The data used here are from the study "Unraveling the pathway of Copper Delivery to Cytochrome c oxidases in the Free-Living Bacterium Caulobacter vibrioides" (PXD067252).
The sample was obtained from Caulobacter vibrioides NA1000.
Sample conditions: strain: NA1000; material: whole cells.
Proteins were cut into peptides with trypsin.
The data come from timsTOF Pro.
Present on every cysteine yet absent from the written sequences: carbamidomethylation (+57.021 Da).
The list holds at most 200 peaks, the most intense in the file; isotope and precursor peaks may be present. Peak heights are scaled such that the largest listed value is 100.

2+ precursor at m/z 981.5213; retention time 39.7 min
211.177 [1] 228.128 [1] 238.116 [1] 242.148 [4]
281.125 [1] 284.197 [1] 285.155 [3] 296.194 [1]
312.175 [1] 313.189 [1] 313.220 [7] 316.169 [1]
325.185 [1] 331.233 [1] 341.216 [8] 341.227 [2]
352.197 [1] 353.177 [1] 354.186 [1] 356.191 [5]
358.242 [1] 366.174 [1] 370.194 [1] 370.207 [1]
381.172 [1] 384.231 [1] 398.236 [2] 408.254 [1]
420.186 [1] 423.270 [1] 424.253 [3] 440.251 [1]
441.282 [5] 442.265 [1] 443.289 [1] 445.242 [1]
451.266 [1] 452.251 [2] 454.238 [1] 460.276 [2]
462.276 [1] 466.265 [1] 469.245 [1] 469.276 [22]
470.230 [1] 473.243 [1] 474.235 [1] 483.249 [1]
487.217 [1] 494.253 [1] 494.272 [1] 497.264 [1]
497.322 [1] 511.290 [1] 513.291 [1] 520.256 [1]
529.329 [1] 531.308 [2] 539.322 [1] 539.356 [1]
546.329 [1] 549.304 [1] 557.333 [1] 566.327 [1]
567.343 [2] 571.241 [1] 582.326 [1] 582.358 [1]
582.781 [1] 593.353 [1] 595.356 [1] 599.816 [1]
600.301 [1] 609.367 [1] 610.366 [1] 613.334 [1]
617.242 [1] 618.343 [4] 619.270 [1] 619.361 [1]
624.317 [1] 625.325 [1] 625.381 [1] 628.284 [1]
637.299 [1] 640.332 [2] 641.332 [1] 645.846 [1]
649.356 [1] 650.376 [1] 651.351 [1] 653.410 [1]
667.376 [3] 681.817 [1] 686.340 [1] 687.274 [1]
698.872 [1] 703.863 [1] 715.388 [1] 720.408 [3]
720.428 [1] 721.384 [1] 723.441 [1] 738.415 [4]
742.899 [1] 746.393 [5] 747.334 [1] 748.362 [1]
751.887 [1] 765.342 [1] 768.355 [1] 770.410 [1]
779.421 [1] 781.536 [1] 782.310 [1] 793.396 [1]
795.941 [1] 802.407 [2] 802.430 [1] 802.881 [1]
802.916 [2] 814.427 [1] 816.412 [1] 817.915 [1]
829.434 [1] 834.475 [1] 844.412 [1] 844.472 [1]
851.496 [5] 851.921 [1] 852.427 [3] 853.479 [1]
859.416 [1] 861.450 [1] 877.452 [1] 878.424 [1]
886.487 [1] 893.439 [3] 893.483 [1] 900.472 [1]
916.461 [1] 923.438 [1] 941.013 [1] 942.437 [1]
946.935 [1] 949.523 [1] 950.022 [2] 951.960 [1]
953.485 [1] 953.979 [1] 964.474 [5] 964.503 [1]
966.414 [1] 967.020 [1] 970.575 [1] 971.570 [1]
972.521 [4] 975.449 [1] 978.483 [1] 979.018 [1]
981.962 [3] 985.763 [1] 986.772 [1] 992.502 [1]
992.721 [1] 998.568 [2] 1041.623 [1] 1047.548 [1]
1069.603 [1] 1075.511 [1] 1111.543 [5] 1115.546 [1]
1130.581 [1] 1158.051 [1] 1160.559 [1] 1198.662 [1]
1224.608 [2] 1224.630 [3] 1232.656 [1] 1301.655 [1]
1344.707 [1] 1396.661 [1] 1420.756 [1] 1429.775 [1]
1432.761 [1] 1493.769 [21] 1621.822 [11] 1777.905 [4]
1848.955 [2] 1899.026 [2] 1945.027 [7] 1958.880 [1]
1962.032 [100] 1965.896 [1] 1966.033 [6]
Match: LAGVQPTALFAM[Oxidation]QSAEAIK [0.99]
Modifications: oxidation on M12; Chemical formula: C87H144N22O27S; Error: -0.6 ppm; Bond coverage: 16 of 18; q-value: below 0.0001; Protein match: N-succinylarginine dihydrolase 1 (astB1, Q9AAL4); Position in protein: 217-235; Protein's organism: Caulobacter vibrioides; Order not shown by the fragments: A17-K19
Annotation: y3 = 331.233 | y4 = 460.276 | y5 = 531.308 | y6 = 618.343 | y7 = 746.393 | y8 = 893.439 | y9 = 964.474 | y10 = 1111.543 | y11 = 1224.630 | y14 = 1493.769 | y15 = 1621.822 | y17 = 1777.905 | y18 = 1848.955 | b3 = 242.148 | b4 = 341.216 | b5 = 469.276 | b6 = 566.327 | b7 = 667.376 | b8 = 738.415 | b9 = 851.496 | b10 = 998.568 | b11 = 1069.603 | b13 = 1344.707 | y3-H2O = 313.220 | y4-H2O = 442.265 | y9-CH4SO = 900.472 | y10-CH4SO = 1047.548 | y14-CH4SO = 1429.775 | y15-H2O^2 = 802.407 | y16-NH3^2 = 852.427 | y18-NH3^2 = 916.461 | b5-H2O = 451.266 | b5-NH3 = 452.251 | b6-NH3 = 549.304 | b7-H2O = 649.356 | b8-H2O = 720.408 | b8-NH3 = 721.384 | b9-NH3 = 834.475 | a5 = 441.282 | a10 = 970.575 | parent-CH4SO^2 = 949.523 | parent-H2O^2 = 972.521 | parent = 1962.032 | int. GVQ = 285.155 | int. VQP = 325.185 | int. AGVQ = 356.191 | y15-H2O^2 isotope = 802.916 | parent-CH4SO^2 isotope = 950.022